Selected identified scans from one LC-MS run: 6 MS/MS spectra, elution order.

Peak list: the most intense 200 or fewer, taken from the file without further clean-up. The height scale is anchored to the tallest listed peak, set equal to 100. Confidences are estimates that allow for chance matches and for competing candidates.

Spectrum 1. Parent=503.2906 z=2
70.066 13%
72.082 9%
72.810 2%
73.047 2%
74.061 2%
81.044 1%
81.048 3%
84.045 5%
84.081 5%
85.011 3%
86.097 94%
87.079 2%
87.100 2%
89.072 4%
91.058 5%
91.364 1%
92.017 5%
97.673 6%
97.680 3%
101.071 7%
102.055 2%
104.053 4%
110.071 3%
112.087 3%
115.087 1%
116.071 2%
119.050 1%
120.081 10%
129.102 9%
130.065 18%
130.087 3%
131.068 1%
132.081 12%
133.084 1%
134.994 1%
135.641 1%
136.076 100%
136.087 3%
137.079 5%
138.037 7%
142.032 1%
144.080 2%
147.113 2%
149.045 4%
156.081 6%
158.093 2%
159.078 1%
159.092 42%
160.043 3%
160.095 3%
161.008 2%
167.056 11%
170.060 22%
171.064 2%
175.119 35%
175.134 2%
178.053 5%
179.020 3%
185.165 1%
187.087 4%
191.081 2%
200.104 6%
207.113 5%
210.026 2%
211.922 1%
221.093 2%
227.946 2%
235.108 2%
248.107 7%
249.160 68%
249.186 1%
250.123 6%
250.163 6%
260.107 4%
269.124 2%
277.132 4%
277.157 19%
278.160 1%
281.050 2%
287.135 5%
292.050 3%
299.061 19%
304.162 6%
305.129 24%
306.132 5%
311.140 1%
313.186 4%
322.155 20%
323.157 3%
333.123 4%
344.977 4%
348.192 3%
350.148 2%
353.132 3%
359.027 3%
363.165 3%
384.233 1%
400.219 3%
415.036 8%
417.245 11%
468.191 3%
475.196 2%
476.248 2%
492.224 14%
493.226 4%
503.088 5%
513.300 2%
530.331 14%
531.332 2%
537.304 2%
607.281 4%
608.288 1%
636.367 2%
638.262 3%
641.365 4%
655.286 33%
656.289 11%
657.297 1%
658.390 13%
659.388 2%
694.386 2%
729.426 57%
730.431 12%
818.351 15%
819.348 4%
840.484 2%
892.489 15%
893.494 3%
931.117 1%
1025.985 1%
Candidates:
  LYAQILER	very high, 99%
What each peak is: 175.119 -> y1+ | 304.162 -> y2+ | 417.245 -> y3+ | 530.331 -> y4+ | 658.390 -> y5+ | 729.426 -> y6+ | 892.489 -> y7+ | 277.157 -> b2+ | 348.192 -> b3+ | 476.248 -> b4+ | 158.093 -> y1-NH3+ | 287.135 -> y2-NH3+ | 400.219 -> y3-NH3+ | 513.300 -> y4-NH3+ | 641.365 -> y5-NH3+ | 249.160 -> a2+ | 200.104 -> internal AQ | 207.113 -> internal YA-CO | 235.108 -> internal YA | 313.186 -> internal AQI | 363.165 -> internal YAQ | 84.045 -> imm. E-H2O | 86.097 -> imm. L/I | 101.071 -> imm. Q | 102.055 -> imm. E | 112.087 -> imm. R-NH3 | 136.076 -> imm. Y | 87.100 -> imm. L/I iso1 | 137.079 -> imm. Y iso1 | 250.163 -> a2+ iso1 | 278.160 -> b2+ iso1 | 531.332 -> y4+ iso1 | 659.388 -> y5+ iso1 | 730.431 -> y6+ iso1 | 893.494 -> y7+ iso1

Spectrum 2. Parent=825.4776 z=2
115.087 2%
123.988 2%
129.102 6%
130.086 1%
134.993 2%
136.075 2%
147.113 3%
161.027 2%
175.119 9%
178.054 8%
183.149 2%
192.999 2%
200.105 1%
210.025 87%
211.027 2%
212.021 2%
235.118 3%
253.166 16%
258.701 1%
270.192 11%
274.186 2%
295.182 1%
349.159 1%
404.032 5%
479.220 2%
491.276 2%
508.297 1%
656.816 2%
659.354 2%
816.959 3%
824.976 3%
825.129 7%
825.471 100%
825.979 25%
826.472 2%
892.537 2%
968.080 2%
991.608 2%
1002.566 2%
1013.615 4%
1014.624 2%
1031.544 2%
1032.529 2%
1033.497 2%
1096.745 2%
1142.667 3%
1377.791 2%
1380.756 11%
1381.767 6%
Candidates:
  LRPYEVSLLAPHVR	high, 90%
What each peak is: 175.119 -> y1+ | 274.186 -> y2+ | 508.297 -> y4+ | 892.537 -> y8+ | 991.608 -> y9+ | 1380.756 -> y12+ | 270.192 -> b2+ | 659.354 -> b5+ | 1142.667 -> b10+ | 491.276 -> y4-NH3+ | 253.166 -> b2-NH3+ | 816.959 -> precursor-NH3++ | 136.075 -> imm. Y | 1381.767 -> y12+ iso1

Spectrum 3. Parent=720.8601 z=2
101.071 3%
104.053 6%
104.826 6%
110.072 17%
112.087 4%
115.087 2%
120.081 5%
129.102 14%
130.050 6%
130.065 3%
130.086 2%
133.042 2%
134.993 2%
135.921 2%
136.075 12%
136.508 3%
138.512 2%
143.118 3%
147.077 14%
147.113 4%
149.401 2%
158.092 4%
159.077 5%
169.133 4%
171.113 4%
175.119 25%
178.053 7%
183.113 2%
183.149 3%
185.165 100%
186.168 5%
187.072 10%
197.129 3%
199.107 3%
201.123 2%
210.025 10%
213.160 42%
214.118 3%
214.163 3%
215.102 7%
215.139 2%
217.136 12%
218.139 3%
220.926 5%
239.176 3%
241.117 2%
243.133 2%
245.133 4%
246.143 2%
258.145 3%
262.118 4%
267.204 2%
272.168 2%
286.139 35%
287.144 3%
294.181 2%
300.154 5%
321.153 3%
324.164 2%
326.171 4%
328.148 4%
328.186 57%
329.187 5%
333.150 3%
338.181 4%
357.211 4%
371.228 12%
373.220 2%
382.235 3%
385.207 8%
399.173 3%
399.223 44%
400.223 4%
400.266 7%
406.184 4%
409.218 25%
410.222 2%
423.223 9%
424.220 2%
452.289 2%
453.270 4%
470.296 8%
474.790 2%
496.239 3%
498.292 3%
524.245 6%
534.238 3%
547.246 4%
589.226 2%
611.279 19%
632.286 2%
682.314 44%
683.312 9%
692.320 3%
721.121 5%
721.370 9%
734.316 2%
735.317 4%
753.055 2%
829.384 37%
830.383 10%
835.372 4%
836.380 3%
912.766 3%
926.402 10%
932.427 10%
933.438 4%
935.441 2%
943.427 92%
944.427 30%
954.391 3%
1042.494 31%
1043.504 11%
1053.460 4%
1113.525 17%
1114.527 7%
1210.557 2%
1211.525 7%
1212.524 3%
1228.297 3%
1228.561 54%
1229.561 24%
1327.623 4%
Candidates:
  LVDAVNFASDAYR	very high, 99%
What each peak is: 175.119 -> y1+ | 338.181 -> y2+ | 409.218 -> y3+ | 524.245 -> y4+ | 611.279 -> y5+ | 682.314 -> y6+ | 829.384 -> y7+ | 943.427 -> y8+ | 1042.494 -> y9+ | 1113.525 -> y10+ | 1228.561 -> y11+ | 1327.623 -> y12+ | 213.160 -> b2+ | 328.186 -> b3+ | 399.223 -> b4+ | 498.292 -> b5+ | 158.092 -> y1-NH3+ | 321.153 -> y2-NH3+ | 333.150 -> y6-NH3++ | 926.402 -> y8-NH3+ | 1210.557 -> y11-H2O+ | 1211.525 -> y11-NH3+ | 185.165 -> a2+ | 371.228 -> a4+ | 470.296 -> a5+ | 143.118 -> internal AV-CO | 159.077 -> internal AS | 171.113 -> internal AV | 187.072 -> internal DA | 214.118 -> internal VN | 215.102 -> internal VD | 262.118 -> internal NF | 286.139 -> internal VDA | 385.207 -> internal VDAV | 112.087 -> imm. R-NH3 | 120.081 -> imm. F | 136.075 -> imm. Y | 186.168 -> a2+ iso1 | 214.163 -> b2+ iso1 | 287.144 -> internal VDA iso1 | 329.187 -> b3+ iso1 | 400.223 -> b4+ iso1 | 410.222 -> y3+ iso1 | 683.312 -> y6+ iso1 | 830.383 -> y7+ iso1 | 944.427 -> y8+ iso1 | 1043.504 -> y9+ iso1 | 1114.527 -> y10+ iso1 | 1212.524 -> y11-NH3+ iso1 | 1229.561 -> y11+ iso1
Looks chimeric with: IEASQYLPPVEPTAEQAC[Carbamidomethyl]R (3+, m/z 720.35): 243.133 -> b2+ | 406.184 -> y3+ | 692.320 -> b6+ | 835.372 -> y7+ | 932.427 -> y8+

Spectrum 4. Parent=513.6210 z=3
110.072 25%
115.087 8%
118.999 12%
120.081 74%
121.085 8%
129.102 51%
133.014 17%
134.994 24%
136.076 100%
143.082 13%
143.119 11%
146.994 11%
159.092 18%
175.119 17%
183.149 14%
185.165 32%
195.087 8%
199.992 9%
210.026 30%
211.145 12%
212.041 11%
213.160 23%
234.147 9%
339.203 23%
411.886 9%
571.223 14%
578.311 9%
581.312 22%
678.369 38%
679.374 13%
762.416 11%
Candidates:
  LVYPLQFPPATHR	high, 90%
What each peak is: 175.119 -> y1+ | 581.312 -> y5+ | 678.369 -> y6+ | 213.160 -> b2+ | 185.165 -> a2+ | 183.149 -> internal PL-CO | 211.145 -> internal PL | 339.203 -> internal PLQ | 110.072 -> imm. H | 120.081 -> imm. F | 136.076 -> imm. Y | 121.085 -> imm. F iso1 | 679.374 -> y6+ iso1

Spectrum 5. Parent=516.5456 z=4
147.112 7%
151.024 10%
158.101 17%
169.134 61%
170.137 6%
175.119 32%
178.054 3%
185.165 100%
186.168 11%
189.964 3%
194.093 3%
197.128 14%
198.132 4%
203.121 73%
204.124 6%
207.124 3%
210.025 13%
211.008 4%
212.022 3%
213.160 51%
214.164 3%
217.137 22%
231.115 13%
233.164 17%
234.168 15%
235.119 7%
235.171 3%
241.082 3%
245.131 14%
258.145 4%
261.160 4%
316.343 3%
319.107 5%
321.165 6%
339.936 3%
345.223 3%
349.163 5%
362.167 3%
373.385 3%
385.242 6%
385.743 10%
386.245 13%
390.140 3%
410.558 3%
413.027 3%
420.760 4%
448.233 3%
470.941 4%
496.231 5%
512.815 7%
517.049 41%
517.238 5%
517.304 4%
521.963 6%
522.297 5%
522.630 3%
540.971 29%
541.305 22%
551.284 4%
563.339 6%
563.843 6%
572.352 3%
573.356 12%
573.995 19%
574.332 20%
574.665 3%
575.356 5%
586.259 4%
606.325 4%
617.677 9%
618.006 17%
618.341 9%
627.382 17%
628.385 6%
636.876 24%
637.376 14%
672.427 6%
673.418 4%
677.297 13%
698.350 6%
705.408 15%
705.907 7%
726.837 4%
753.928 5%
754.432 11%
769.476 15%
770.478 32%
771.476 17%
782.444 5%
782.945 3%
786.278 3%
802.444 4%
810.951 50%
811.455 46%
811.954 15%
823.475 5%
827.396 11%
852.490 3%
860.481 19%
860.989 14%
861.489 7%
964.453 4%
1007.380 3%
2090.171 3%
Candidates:
  VLMVGGPHFTAIGRPLLER	very high, 99%
What each peak is: 175.119 -> y1+ | 627.382 -> y5+ | 420.760 -> y7++ | 512.815 -> y9++ | 563.339 -> y10++ | 636.876 -> y11++ | 705.408 -> y12++ | 753.928 -> y13++ | 782.444 -> y14++ | 521.963 -> y14+++ | 810.951 -> y15++ | 540.971 -> y15+++ | 860.481 -> y16++ | 573.995 -> y16+++ | 617.677 -> y17+++ | 213.160 -> b2+ | 823.475 -> y7-NH3+ | 802.444 -> y15-NH3++ | 185.165 -> a2+ | 203.121 -> internal MV-CO | 207.124 -> internal PH-CO | 217.137 -> internal LM-CO | 231.115 -> internal MV | 235.119 -> internal PH | 245.131 -> internal LM | 349.163 -> internal GGPH | 186.168 -> a2+ iso1 | 204.124 -> internal MV-CO iso1 | 214.164 -> b2+ iso1 | 522.297 -> y14+++ iso1 | 522.630 -> y14+++ iso2 | 541.305 -> y15+++ iso1 | 563.843 -> y10++ iso1 | 574.332 -> y16+++ iso1 | 574.665 -> y16+++ iso2 | 618.006 -> y17+++ iso1 | 618.341 -> y17+++ iso2 | 628.385 -> y5+ iso1 | 637.376 -> y11++ iso1 | 705.907 -> y12++ iso1 | 782.945 -> y14++ iso1 | 811.455 -> y15++ iso1 | 811.954 -> y15++ iso2 | 860.989 -> y16++ iso1 | 861.489 -> y16++ iso2

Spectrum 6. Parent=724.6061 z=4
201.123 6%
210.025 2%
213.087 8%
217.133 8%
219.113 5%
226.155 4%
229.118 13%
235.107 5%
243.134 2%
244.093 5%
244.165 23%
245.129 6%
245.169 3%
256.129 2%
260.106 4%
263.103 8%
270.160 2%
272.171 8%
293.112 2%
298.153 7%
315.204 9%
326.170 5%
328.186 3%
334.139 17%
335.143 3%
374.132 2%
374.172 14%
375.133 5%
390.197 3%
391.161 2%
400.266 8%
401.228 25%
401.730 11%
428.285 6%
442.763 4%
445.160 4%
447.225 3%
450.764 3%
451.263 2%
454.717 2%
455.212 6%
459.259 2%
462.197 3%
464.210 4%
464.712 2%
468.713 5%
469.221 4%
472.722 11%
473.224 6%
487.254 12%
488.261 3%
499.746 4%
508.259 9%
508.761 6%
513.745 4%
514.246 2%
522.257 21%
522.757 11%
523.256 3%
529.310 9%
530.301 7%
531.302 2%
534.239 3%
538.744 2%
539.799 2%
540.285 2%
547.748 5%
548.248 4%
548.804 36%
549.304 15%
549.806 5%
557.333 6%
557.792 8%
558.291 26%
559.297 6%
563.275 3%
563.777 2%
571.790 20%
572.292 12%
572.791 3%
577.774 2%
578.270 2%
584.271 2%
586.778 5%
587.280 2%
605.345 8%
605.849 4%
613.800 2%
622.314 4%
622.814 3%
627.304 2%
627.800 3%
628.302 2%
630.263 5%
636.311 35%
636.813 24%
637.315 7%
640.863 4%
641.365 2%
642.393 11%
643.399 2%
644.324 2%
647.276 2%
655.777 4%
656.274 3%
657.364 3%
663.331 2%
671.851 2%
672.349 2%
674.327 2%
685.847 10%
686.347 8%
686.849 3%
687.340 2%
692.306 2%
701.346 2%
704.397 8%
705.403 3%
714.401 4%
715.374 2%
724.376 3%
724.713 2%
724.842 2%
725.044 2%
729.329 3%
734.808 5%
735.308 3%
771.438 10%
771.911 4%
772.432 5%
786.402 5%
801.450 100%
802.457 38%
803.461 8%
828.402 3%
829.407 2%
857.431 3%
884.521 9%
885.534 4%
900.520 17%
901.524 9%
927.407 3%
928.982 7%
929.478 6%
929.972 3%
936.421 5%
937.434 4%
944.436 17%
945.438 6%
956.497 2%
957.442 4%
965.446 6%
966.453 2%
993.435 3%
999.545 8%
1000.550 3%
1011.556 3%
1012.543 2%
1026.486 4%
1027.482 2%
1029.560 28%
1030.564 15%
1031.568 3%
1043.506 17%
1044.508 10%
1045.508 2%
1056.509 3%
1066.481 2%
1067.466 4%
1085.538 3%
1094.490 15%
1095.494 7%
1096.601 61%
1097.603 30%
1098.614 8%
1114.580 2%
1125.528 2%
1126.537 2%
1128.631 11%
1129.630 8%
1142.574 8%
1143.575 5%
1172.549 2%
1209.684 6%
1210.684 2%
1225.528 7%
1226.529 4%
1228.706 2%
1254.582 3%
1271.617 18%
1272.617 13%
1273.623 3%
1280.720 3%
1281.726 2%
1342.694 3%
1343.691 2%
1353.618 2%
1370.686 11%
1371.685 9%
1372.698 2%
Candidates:
  TGPFDRQYEMQDFALPDLELEKPR	very high, 99%
What each peak is: 272.171 -> y2+ | 400.266 -> y3+ | 529.310 -> y4+ | 642.393 -> y5+ | 771.438 -> y6+ | 884.521 -> y7+ | 442.763 -> y7++ | 999.545 -> y8+ | 1096.601 -> y9+ | 548.804 -> y9++ | 1209.684 -> y10+ | 605.345 -> y10++ | 1280.720 -> y11+ | 640.863 -> y11++ | 714.401 -> y12++ | 771.911 -> y13++ | 644.324 -> y16+++ | 256.129 -> b3+ | 674.327 -> b6+ | 965.446 -> b8+ | 1094.490 -> b9+ | 547.748 -> b9++ | 1225.528 -> b10+ | 734.808 -> b12++ | 539.799 -> y9-H2O++ | 540.285 -> y9-NH3++ | 538.744 -> b9-H2O++ | 326.170 -> internal LPD | 334.139 -> internal DFA | 375.133 -> internal MQD | 391.161 -> internal QDF | 447.225 -> internal DFAL | 455.212 -> internal PDLE | 462.197 -> internal QDFA | 335.143 -> internal DFA iso1 | 548.248 -> b9++ iso1 | 549.304 -> y9++ iso1 | 549.806 -> y9++ iso2 | 605.849 -> y10++ iso1 | 641.365 -> y11++ iso1 | 643.399 -> y5+ iso1 | 735.308 -> b12++ iso1 | 966.453 -> b8+ iso1 | 1000.550 -> y8+ iso1 | 1095.494 -> b9+ iso1 | 1097.603 -> y9+ iso1 | 1098.614 -> y9+ iso2 | 1210.684 -> y10+ iso1 | 1226.529 -> b10+ iso1 | 1281.726 -> y11+ iso1
Looks chimeric with: WKGRDWDVVEVPFELAPK (3+, m/z 724.38): 244.165 -> y2+ | 315.204 -> y3+ | 428.285 -> y4+ | 704.397 -> y6+ | 801.450 -> y7+ | 829.407 -> b6+ | 900.520 -> y8+ | 944.436 -> b7+ | 1029.560 -> y9+ | 1043.506 -> b8+ | 1128.631 -> y10+ | 1142.574 -> b9+ | 1271.617 -> b10+ | 1370.686 -> b11+

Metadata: The study's record names Leishmania tarentolae and Trypanosoma cruzi cruzi. The digesting enzyme was trypsin. Fragment spectra were generated by HCD and measured on Q Exactive.